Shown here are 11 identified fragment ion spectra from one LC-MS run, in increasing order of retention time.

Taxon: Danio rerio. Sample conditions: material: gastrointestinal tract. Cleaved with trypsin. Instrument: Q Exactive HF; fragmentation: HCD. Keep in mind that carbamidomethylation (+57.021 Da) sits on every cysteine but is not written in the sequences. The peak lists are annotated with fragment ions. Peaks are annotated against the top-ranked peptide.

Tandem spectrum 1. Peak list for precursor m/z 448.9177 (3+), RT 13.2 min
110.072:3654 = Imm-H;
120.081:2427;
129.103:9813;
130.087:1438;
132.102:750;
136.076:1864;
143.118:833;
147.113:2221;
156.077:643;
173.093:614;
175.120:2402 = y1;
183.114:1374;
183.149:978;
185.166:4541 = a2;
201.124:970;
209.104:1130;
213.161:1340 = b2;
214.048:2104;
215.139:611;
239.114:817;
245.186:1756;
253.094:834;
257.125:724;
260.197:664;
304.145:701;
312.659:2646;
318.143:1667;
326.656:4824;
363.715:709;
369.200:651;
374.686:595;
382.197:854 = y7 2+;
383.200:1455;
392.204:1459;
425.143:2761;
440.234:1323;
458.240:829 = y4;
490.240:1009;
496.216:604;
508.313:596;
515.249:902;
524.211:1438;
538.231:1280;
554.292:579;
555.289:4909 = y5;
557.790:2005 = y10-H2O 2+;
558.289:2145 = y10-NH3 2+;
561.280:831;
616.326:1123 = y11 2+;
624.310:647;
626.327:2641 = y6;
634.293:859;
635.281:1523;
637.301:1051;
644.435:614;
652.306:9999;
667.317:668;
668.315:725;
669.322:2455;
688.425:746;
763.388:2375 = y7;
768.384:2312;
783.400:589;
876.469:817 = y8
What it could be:
  LVQQIHAPPGER 0.99
Chemical formula: C59H97N19O17 | Calculated monoisotopic mass: 1343.7310 Da | Backbone bonds with an ion: 8 of 11 | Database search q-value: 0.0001 | Precursor neutral mass: 1343.731 Da | Residues whose order the peaks leave open: P9-E11

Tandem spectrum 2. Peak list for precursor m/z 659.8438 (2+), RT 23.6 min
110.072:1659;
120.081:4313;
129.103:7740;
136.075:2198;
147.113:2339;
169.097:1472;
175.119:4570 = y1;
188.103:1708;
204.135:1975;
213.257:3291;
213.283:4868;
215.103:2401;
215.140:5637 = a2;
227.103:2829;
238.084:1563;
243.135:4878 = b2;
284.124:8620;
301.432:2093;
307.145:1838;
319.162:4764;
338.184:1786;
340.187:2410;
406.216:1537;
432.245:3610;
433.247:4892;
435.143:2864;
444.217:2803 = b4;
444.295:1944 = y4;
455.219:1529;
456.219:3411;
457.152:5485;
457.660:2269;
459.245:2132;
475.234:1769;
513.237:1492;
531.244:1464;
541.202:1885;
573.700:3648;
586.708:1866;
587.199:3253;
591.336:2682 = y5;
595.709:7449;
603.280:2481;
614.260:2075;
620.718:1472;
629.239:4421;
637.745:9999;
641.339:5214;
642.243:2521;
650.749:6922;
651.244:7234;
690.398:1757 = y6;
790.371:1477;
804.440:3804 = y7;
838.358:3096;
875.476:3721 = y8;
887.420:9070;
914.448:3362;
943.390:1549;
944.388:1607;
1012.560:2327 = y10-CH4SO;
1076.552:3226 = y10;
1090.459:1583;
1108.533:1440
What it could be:
  IENSANVM(+15.99)GVIR 0.99
Chemical formula: C54H95N17O19S | Calculated monoisotopic mass: 1317.6711 Da | Backbone bonds with an ion: 7 of 11 | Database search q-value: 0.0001 | Precursor neutral mass: 1317.673 Da | Residues whose order the peaks leave open: I1-E2, N3-S4, G9-I11

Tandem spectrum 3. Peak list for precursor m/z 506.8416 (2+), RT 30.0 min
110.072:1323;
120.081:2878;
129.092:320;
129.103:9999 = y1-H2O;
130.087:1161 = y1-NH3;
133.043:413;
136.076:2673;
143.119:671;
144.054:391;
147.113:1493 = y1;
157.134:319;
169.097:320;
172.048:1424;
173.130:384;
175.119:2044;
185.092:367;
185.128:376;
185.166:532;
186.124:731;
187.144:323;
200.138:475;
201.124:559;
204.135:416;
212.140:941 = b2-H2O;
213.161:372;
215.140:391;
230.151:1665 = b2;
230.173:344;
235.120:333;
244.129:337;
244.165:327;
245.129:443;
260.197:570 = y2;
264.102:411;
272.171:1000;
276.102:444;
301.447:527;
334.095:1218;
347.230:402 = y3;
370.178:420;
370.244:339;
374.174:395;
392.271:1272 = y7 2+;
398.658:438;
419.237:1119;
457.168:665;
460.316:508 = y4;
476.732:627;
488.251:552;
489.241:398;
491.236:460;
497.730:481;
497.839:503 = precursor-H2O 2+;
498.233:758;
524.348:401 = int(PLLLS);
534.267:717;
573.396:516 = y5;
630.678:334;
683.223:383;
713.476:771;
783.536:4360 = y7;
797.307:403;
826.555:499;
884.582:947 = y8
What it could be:
  KTPLLLSIK 0.99
Chemical formula: C48H89N11O12 | Calculated monoisotopic mass: 1011.6692 Da | Backbone bonds with an ion: 7 of 8 | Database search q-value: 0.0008 | Precursor neutral mass: 1011.669 Da | Residues whose order the peaks leave open: P3-L4

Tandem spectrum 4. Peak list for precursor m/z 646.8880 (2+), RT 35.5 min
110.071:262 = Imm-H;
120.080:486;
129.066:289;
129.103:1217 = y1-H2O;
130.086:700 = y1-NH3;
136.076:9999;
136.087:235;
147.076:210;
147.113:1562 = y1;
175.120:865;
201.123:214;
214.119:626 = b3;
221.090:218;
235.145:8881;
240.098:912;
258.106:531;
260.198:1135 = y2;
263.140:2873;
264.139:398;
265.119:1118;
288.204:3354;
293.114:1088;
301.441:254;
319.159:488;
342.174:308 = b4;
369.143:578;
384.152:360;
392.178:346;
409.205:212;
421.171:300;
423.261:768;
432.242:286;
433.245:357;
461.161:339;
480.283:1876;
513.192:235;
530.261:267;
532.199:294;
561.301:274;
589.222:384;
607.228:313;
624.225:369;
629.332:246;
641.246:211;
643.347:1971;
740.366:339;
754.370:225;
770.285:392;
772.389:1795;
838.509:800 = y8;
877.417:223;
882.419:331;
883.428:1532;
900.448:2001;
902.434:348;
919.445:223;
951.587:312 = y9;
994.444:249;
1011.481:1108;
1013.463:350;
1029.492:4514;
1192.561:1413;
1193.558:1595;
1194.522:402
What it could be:
  AAAQIGITAVHIK 0.90
Chemical formula: C58H101N17O16 | Calculated monoisotopic mass: 1291.7612 Da | Backbone bonds with an ion: 5 of 12 | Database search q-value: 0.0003 | Precursor neutral mass: 1291.761 Da | Residues whose order the peaks leave open: G6-H11
Probably co-isolated: VYEQEYGYLK/2 at m/z 646.32, with b2 263.140, b3 392.178, y3 423.261, y4 480.283, y5 643.347, y6 772.389, y7 900.448, y8 1029.492

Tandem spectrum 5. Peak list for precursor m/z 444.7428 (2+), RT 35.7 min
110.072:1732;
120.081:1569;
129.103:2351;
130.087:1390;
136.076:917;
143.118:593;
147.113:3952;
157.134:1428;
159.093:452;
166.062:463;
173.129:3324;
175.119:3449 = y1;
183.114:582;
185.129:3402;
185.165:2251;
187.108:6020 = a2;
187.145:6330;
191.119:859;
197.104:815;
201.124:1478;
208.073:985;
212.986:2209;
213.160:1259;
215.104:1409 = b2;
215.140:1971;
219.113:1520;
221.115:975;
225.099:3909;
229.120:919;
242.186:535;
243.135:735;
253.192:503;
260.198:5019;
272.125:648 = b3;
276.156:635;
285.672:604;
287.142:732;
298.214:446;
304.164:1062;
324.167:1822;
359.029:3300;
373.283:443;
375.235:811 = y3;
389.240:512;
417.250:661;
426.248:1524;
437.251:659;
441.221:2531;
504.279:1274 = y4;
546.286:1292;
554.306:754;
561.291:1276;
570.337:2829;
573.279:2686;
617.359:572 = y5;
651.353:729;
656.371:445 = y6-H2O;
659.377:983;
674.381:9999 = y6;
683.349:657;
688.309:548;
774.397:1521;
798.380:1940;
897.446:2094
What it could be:
  DVGLESLR 0.95
Chemical formula: C37H65N11O14 | Calculated monoisotopic mass: 887.4712 Da | Backbone bonds with an ion: 5 of 7 | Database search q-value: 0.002 | Precursor neutral mass: 887.471 Da | Residues whose order the peaks leave open: D1-V2, S6-L7

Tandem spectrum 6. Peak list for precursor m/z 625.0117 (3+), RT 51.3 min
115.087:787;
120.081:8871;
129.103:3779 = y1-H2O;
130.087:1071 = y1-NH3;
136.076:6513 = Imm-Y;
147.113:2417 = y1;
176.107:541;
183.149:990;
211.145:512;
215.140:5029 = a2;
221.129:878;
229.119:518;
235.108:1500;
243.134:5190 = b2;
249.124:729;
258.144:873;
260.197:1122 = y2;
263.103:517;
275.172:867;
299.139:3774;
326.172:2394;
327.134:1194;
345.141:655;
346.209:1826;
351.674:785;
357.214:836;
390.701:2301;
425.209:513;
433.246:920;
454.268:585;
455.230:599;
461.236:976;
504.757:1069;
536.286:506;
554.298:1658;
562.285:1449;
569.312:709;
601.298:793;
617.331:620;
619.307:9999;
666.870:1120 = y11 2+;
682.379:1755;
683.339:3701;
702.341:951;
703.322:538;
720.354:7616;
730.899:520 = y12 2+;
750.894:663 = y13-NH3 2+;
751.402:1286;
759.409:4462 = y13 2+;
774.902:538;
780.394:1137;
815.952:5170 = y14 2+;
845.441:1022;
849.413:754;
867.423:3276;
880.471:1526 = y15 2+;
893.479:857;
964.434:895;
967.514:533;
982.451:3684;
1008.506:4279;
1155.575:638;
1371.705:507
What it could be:
  IEIGQSYENRPLNVLK 0.90
Chemical formula: C83H137N23O26 | Calculated monoisotopic mass: 1872.0105 Da | Backbone bonds with an ion: 7 of 15 | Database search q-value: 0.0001 | Precursor neutral mass: 1872.013 Da | Residues whose order the peaks leave open: S6-V14
Probably co-isolated: YYKVEPLDFTGTDAQK/3 at m/z 625.64, with y2 275.172, b2 327.134, y3 346.209, b3 455.230, y4 461.236, b4 554.298, y5 562.285, y6 619.307, b5 683.339, y7 720.354, b6 780.394, y8 867.423, b7 893.479, y9 982.451, b8 1008.506, b9 1155.575

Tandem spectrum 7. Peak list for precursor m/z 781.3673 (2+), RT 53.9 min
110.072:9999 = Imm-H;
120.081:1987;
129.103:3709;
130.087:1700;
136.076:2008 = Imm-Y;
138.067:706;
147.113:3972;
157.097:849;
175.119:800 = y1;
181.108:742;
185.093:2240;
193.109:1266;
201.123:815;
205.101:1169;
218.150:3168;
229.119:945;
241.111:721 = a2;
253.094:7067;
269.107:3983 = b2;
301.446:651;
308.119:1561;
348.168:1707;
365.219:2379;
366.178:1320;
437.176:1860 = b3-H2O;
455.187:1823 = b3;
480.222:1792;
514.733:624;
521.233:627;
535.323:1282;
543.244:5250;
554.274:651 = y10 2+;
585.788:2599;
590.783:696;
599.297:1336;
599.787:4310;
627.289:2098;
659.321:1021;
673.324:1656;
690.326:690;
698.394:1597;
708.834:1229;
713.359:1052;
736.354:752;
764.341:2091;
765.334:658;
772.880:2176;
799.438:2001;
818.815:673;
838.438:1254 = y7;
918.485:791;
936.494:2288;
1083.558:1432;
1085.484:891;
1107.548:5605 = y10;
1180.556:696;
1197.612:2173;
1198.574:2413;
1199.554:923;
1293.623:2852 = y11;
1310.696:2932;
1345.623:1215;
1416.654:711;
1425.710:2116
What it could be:
  HMWPGDLSNVYSR 0.90
Chemical formula: C69H100N20O20S | Calculated monoisotopic mass: 1560.7143 Da | Backbone bonds with an ion: 4 of 12 | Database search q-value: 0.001 | Precursor neutral mass: 1560.720 Da | Residues whose order the peaks leave open: H1-M2, P4-D6, L7-S12
Probably co-isolated: HDLNFHTYGLFAK/2 at m/z 781.89, with y1 147.113, y2 218.150, b2 253.094, y3 365.219, b3 366.178, b4 480.222, y5 535.323, b5 627.289, y7 799.438, y8 936.494, y9 1083.558, b9 1085.484, y10 1197.612, y11 1310.696, y12 1425.710

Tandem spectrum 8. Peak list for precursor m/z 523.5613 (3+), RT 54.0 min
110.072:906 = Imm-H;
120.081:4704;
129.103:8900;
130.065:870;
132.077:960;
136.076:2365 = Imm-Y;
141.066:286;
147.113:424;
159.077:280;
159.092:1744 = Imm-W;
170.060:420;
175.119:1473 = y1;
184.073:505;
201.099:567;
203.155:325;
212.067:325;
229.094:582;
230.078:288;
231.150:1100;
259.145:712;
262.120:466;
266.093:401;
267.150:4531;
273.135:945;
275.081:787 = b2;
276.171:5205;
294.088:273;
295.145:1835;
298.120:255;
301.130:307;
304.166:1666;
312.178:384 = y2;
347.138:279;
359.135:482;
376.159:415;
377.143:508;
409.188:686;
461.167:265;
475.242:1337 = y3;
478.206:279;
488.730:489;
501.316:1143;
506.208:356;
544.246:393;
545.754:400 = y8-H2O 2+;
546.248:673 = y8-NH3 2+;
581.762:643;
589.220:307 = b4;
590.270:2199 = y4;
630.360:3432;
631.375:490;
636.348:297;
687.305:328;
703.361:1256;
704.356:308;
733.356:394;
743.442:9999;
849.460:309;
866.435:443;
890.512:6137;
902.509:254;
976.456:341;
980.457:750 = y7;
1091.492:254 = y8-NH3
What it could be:
  NCWQNYLDYHR 0.99
Chemical formula: C69H93N21O20S | Calculated monoisotopic mass: 1567.6626 Da | Backbone bonds with an ion: 6 of 10 | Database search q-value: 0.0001 | Precursor neutral mass: 1567.662 Da | Residues whose order the peaks leave open: N1-C2, W3-Q4, N5-L7

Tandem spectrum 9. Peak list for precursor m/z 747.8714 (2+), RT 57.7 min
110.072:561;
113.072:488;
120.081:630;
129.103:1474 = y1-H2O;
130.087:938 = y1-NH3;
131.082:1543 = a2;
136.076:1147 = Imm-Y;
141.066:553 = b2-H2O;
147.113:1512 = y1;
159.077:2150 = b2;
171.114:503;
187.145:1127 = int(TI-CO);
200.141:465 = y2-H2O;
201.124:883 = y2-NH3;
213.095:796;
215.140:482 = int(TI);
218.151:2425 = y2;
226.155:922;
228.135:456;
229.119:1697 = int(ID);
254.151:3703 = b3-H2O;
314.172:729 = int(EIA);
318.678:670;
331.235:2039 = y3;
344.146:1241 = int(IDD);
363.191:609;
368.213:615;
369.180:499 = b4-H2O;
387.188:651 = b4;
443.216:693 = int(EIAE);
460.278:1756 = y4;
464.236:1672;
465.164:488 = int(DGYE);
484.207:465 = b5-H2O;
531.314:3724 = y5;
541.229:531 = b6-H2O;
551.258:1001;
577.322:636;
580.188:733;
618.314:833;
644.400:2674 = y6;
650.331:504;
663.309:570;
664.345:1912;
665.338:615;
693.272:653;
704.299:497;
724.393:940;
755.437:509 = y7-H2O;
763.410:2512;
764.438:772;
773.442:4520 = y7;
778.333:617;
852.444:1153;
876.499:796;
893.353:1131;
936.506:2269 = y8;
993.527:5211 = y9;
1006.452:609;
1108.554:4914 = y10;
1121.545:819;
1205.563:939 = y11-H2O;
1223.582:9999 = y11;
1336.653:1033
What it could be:
  GTIDDGYEIAEIAK 0.99
Chemical formula: C65H103N15O25 | Calculated monoisotopic mass: 1493.7250 Da | Backbone bonds with an ion: 12 of 13 | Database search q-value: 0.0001 | Precursor neutral mass: 1493.728 Da | Residues whose order the peaks leave open: G1-T2

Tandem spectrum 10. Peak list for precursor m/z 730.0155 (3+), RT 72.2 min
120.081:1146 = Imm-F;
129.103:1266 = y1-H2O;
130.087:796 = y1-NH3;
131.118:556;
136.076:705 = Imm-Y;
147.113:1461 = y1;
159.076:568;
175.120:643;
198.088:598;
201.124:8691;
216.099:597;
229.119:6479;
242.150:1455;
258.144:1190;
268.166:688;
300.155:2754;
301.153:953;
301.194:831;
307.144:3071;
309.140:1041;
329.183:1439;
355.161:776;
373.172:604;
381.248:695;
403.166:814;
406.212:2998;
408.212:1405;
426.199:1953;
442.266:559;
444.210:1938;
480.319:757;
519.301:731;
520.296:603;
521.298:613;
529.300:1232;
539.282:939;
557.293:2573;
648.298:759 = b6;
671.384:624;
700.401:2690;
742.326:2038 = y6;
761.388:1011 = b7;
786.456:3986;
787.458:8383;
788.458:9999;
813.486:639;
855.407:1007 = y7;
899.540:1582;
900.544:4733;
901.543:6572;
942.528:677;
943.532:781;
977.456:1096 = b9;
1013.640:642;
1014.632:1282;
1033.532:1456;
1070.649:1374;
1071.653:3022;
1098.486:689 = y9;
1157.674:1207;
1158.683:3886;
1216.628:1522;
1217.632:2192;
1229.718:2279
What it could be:
  KAFDDAISELDQLTEDSYK 0.90
Chemical formula: C95H146N22O37 | Calculated monoisotopic mass: 2187.0219 Da | Backbone bonds with an ion: 7 of 18 | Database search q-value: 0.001 | Precursor neutral mass: 2187.025 Da | Residues whose order the peaks leave open: K1-A6, S8-E9, D11-Q12, T14-Y18

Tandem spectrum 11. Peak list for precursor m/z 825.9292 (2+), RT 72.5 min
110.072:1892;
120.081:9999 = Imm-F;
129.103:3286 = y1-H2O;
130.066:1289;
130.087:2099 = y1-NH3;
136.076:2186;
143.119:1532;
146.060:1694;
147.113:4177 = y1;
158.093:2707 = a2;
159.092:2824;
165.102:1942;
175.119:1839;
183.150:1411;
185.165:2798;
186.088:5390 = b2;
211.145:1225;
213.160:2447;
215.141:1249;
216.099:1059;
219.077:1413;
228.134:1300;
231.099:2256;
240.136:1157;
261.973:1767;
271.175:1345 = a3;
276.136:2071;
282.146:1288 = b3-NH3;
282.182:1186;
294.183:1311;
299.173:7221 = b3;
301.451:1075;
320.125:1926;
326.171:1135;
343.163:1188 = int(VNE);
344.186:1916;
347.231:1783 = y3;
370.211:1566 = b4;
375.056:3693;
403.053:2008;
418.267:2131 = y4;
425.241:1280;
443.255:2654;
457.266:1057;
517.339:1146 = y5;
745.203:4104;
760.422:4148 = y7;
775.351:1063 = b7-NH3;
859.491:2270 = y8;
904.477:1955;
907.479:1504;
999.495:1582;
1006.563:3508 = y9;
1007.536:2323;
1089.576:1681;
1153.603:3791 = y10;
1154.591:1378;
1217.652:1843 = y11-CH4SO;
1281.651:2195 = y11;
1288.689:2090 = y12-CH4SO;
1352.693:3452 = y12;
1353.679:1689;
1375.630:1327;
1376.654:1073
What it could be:
  NALAQM(+15.99)FVNEVASIK 0.99
Chemical formula: C72H119N19O23S | Calculated monoisotopic mass: 1649.8447 Da | Backbone bonds with an ion: 11 of 14 | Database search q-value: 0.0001 | Precursor neutral mass: 1649.844 Da | Residues whose order the peaks leave open: N1-A2, N9-E10, S13-I14